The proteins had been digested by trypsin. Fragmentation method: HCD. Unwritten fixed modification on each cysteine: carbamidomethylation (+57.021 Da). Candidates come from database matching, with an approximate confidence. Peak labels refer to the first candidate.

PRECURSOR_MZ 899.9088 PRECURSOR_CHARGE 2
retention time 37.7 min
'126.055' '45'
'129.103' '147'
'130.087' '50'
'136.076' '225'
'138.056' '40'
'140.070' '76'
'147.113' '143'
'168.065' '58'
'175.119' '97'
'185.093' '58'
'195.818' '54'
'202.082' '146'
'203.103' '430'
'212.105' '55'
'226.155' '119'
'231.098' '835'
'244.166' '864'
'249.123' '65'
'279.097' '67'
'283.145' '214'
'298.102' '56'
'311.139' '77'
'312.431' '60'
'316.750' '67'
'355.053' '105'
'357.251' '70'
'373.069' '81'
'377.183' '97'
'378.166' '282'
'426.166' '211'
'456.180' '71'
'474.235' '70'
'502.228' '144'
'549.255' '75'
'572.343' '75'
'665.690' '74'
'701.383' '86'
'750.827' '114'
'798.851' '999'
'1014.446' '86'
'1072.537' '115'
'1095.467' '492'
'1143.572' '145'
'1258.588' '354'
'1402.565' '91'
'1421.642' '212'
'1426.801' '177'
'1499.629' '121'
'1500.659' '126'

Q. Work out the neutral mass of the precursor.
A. By the relation M = (m/z − 1.00728) × 2, M is 1797.803 Da.

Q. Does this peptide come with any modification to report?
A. No.

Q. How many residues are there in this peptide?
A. The peptide is 15 residues long.

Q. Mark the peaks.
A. 147.113 -> y(1) +K; 244.166 -> y(2) +P; 357.251 -> y(3) +I; 572.343 -> y(5) +NT; 701.383 -> y(6) +E; 1072.537 -> y(9) +ENQ; 1143.572 -> y(10) +A; 1258.588 -> y(11) +D; 231.098 -> b(2) +TE; 378.166 -> b(3) +F; 129.103 -> y(1)-H2O; 130.087 -> y(1)-NH3; 226.155 -> y(2)-H2O; 203.103 -> a(2); 279.097 -> int. YD; 283.145 -> int. FY-CO; 311.139 -> int. FY; 426.166 -> int. FYD; 136.076 -> imm Y

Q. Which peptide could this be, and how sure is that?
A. TEFYDAENQENTIPK, probability 99%

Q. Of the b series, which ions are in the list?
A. b2 and b3.